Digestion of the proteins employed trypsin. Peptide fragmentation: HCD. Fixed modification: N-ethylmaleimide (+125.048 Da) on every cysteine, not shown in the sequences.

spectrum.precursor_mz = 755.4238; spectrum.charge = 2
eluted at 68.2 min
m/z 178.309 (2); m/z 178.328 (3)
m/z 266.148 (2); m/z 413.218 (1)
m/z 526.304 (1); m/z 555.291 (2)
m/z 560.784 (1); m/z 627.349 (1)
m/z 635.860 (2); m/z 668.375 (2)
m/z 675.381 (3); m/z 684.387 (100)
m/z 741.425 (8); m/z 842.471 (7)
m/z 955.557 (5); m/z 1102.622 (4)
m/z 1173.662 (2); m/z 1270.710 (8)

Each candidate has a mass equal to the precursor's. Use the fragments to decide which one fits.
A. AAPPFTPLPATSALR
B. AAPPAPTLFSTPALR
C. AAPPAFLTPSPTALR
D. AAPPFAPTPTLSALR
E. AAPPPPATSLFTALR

Candidate C: AAPPAFLTPSPTALR. b and y ion matches: 4 for A, 5 for B, 10 for C, 6 for D and 4 for E.

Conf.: 99%
Peak annotations: y13²⁺ = 684.387, y7 = 741.425, y12 = 1270.710, y8 = 842.471, y9 = 955.557, y10 = 1102.622, y13-H2O²⁺ = 675.381, int. APP = 266.148, y12²⁺ = 635.860, b6 = 555.291, b7 = 668.375, y11 = 1173.662, int. PPAF = 413.218, int. PPAFL = 526.304, y6-NH3 = 627.349